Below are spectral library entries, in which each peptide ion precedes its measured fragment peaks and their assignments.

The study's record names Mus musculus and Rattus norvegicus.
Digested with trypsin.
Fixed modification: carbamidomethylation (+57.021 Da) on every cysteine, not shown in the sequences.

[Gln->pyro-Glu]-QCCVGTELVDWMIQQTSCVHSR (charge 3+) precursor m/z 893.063
120.081;253 | 129.065;681 | 133.042;2451 (immonium C(cam)) | 141.066;186 (internal GT-H2O) | 141.102;186 | 159.076;244 (internal GT) | 159.091;652 (immonium W) | 175.118;590 (y1)
180.076;194 | 181.061;406 | 215.139;177 (internal EL-CO) | 232.110;1483 (internal CV-CO) | 242.150;262 (internal IQ) | 243.132;233 (internal EL) | 244.074;633 (a2) | 250.081;1284
260.106;301 (internal CV) | 262.150;1313 (y2) | 270.108;656 (internal GTE-H2O) | 272.069;2136 (b2) | 274.117;184 (internal DW-CO) | 288.118;887 (internal GTE) | 289.094;604 | 302.112;674 (internal DW)
317.128;248 (internal CVG) | 318.127;258 (internal WM) | 328.187;232 (internal LVD) | 341.090;10000 | 343.087;210 | 344.181;300 (internal TEL) | 369.174;185 | 373.209;189
383.191;349 | 399.208;1820 (y3) | 401.202;834 (internal GTEL) | 404.104;394 (a3) | 412.163;1364 | 432.099;4507 (b3) | 433.158;499 (internal DWM) | 440.159;2225
472.278;248 | 482.259;458 | 497.180;264 | 498.277;785 (y4) | 500.271;535 | 503.172;637 (a4) | 531.167;892 (b4) | 542.750;412 (y9-H2O++)
543.240;546 (y9-NH3++) | 546.237;353 (internal DWMI) | 588.185;534 (b5) | 597.287;399 | 608.298;371 (y10++) | 615.300;295 | 645.302;321 | 658.304;669 (y5)
671.225;278 (b6-H2O) | 673.818;245 (y11++) | 674.306;184 | 689.245;273 | 745.337;1517 (y6) | 746.328;413 (y6 iso1) | 758.358;212 | 766.856;598 (y12++)
774.347;237 | 783.365;334 | 800.264;538 (b7-H2O) | 801.378;389 | 824.365;693 (y13++) | 846.384;2285 (y7) | 873.904;520 (y14++) | 896.397;211
913.354;313 (b8-H2O) | 914.400;388 | 930.444;659 (y15++) | 932.411;363 | 956.432;251 (y8-H2O) | 957.420;364 (y8-NH3) | 974.443;2634 (y8) | 994.966;427 (y16++)
1012.425;271 (b9-H2O) | 1027.479;210 | 1045.496;425 (y17++) | 1045.981;234 (y17++ iso1) | 1056.485;257 | 1064.993;588 (y18-H2O++) | 1074.001;1805 (y18++) | 1084.503;248
1085.481;704 (y9-NH3) | 1102.502;4080 (y9) | 1123.520;293 | 1124.041;328 | 1127.439;290 (b10-H2O) | 1198.568;311 (y10-NH3) | 1215.584;2656 (y10) | 1329.599;223 (y11-NH3)
1346.624;1797 (y11) | 1532.703;964 (y12) | 1647.733;1385 (y13) | 1746.800;273 (y14)
Est. probability: 0.90

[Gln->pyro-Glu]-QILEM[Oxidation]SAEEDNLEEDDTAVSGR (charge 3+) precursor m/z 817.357
101.071;498 (immonium Q) | 102.055;2035 (immonium E) | 110.071;571 | 120.081;1062 | 129.102;952 | 135.726;440 | 136.076;695 | 147.112;465
157.133;895 | 158.093;465 (y1-NH3) | 159.091;457 | 169.096;492 | 175.119;1788 (y1) | 183.113;662 | 185.128;2257 | 197.128;1076 (a2)
200.079;473 | 201.124;558 | 213.085;524 | 215.102;758 | 215.139;736 (internal LE-CO) | 227.103;578 | 230.077;706 (internal DN) | 232.140;1527 (y2)
235.076;561 (internal M[Oxidation]S) | 240.134;623 | 241.080;859 | 243.133;3655 (internal LE) | 245.077;449 (internal ED) | 277.085;1888 (internal EM[Oxidation]) | 298.212;2466 | 319.172;6909 (y3)
328.098;505 | 328.186;825 | 330.129;646 (internal AEE) | 338.206;3110 (b3) | 341.109;714 (internal EDN-H2O) | 346.096;679 | 355.162;517 | 356.106;900
359.118;506 (internal EDN) | 372.160;1061 (internal LEM[Oxidation]-H2O) | 390.167;2374 (internal LEM[Oxidation]) | 399.144;709 | 417.152;917 | 418.239;3816 (y4) | 425.132;722 | 435.152;714 (internal EM[Oxidation]SA)
439.705;454 | 443.142;662 | 445.155;1597 (internal AEED) | 467.246;2744 (b4) | 471.133;657 | 476.231;539 | 489.277;3503 (y5) | 512.307;768
514.175;452 | 530.243;668 | 546.191;504 | 564.193;604 | 590.325;4624 (y6) | 596.275;948 (y11++) | 601.244;845 | 614.282;3032 (b5)
676.343;959 | 683.305;1650 (b6-H2O) | 687.338;627 (y7-H2O) | 701.323;1254 | 705.352;3799 (y7) | 724.359;721 | 724.854;871 | 754.346;2418 (b7-H2O)
784.357;445 | 793.260;656 | 805.390;1312 | 814.404;1622 | 815.404;1973 | 820.377;6616 (y8) | 878.400;3164 | 879.404;3669
901.395;1097 (b8) | 918.474;897 | 926.434;517 | 931.404;2014 (y9-H2O) | 946.478;811 | 949.419;10000 (y9) | 1007.435;955 | 1019.522;740
1035.390;766 | 1042.436;698 | 1060.453;2014 (y10-H2O) | 1076.541;3472 | 1077.517;529 | 1078.461;7974 (y10) | 1172.578;930 | 1189.620;787
1191.548;1171 (y11) | 1235.569;800 | 1236.565;905 | 1271.615;632
Est. probability: 0.99

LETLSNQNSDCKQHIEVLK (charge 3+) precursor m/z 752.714
101.071;667 (immonium Q) | 102.055;865 (immonium E) | 129.102;1487 (y1-H2O) | 130.086;859 (y1-NH3) | 133.061;342 | 147.113;1556 (y1) | 187.143;3384 | 197.128;1588
201.123;333 (internal LS) | 202.082;381 (internal SN) | 213.086;540 (internal ET-H2O) | 215.139;10000 (a2) | 221.092;291 | 231.097;458 (internal ET) | 243.109;563 (internal NQ) | 243.133;8511 (b2)
260.197;1592 (y2) | 280.165;361 | 298.175;382 | 300.155;378 | 302.170;375 (internal TLS) | 308.159;304 | 313.115;290 | 326.169;2544 (b3-H2O)
330.140;378 (internal SNQ) | 344.180;3218 (b3) | 359.264;1199 (y3) | 411.259;790 | 429.270;288 | 439.255;493 (b4-H2O) | 488.307;1768 (y4) | 507.262;329
553.370;774 | 577.821;614 (y9++) | 600.629;435 | 601.391;869 (y5) | 628.337;399 | 629.875;315 | 643.314;312 | 660.333;1561
666.001;627 | 678.376;370 | 678.847;492 (y11++) | 703.345;280 | 707.307;357 | 721.303;938 | 727.346;439 | 735.870;1292 (y12++)
738.448;1385 (y6) | 746.710;283 (precursor-H2O+++) | 770.842;1038 | 778.349;300 | 790.895;385 (y13-H2O++) | 791.386;962 (y13-NH3++) | 797.936;1011 | 799.902;759 (y13++)
818.878;333 | 819.367;341 (b14-H2O++) | 826.455;786 | 827.384;1194 | 828.372;1180 (b14++) | 839.899;279 | 848.399;681 (y14-NH3++) | 849.476;305 (y7-NH3)
856.919;1738 (y14++) | 860.385;306 | 866.515;746 (y7) | 869.960;483 | 877.908;643 | 882.918;345 | 883.410;417 (b8-NH3) | 891.425;500 (y15-H2O++)
891.924;1375 (y15-NH3++) | 892.915;465 | 898.471;371 | 900.435;6738 (b8) | 926.985;275 | 934.460;471 | 934.946;468 | 948.473;572 (y16-NH3++)
955.498;345 | 956.979;2184 (y16++) | 984.005;577 | 989.980;311 (b17-H2O++) | 990.477;423 (b17-H2O++ iso1) | 994.597;302 (y8) | 998.498;475 (y17-H2O++) | 998.991;1573
1007.502;5513 (y17++) | 1054.518;318 | 1063.032;822 (y18-H2O++) | 1063.520;756 (y18-NH3++) | 1072.019;1180 (y18++) | 1123.544;385 | 1154.636;958 (y9) | 1155.620;401
1269.651;451 (y10) | 1312.566;296 | 1356.686;612 (y11) | 1470.746;662 (y12)
Est. probability: 0.99

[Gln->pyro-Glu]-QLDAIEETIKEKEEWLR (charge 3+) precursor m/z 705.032
101.071;297 (immonium Q) | 102.055;445 (immonium E) | 110.071;475 | 120.081;1282 | 129.065;208 | 129.102;1797 | 130.086;283 | 136.076;677
141.065;246 | 141.101;216 | 147.113;207 | 157.133;1071 (internal AI-CO) | 159.076;652 (internal DA-CO) | 159.091;463 (immonium W) | 175.118;1564 (y1) | 183.113;201
185.128;341 (internal AI) | 187.071;482 (internal DA) | 187.107;228 | 187.143;548 (internal TI-CO) | 197.128;2803 (a2) | 199.180;188 | 201.123;897 (internal LD-CO) | 213.086;223 (internal ET-H2O)
215.139;701 (internal TI) | 225.122;2205 (b2) | 229.118;401 (internal LD) | 231.098;416 (internal ET) | 240.132;205 | 242.187;261 (internal IK) | 243.133;762 (internal IE) | 259.092;320 (internal EE)
288.203;279 (y2) | 300.154;385 (internal LDA) | 302.353;277 | 326.170;290 | 340.149;5972 (b3) | 342.128;906 (internal EET-H2O) | 360.139;699 (internal EET) | 364.211;185
365.178;259 | 383.191;2272 (a4) | 401.829;264 | 411.185;4822 (b4) | 427.213;319 | 430.734;288 (y6++) | 455.211;703 | 472.261;231
473.223;395 (internal IEET) | 474.283;895 (y3) | 478.265;638 | 496.274;549 (a5) | 524.270;818 (b5) | 549.953;333 | 559.302;1458 (y8++) | 568.302;528
591.975;355 (y14+++) | 601.328;208 | 603.323;1040 (y4) | 610.612;226 | 615.843;738 (y9++) | 630.328;345 (y15+++) | 644.365;478 | 666.367;1926 (y10++)
676.342;327 | 699.020;214 (precursor-H2O+++) | 721.889;787 (y11-H2O++) | 722.381;618 (y11-NH3++) | 730.352;234 | 730.888;2532 (y11++) | 732.364;1401 (y5) | 757.450;627
777.403;355 | 777.894;233 | 786.402;3167 (y12-H2O++) | 795.409;10000 (y12++) | 804.399;370 | 840.438;199 | 842.943;464 (y13-H2O++) | 845.337;351
851.951;4512 (y13++) | 860.459;1760 (y6) | 878.450;214 | 887.467;1852 (y14++) | 936.482;249 | 936.964;212 | 943.541;203 | 944.986;1233 (y15++)
945.476;904 (y15++ iso1) | 951.449;216 | 958.425;344 | 971.501;347 | 972.465;255 | 989.502;2472 (y7) | 1058.580;286 | 1066.489;284
1117.596;2118 (y8) | 1181.525;369 | 1230.682;423 (y9) | 1331.725;352 (y10)
Est. probability: 0.99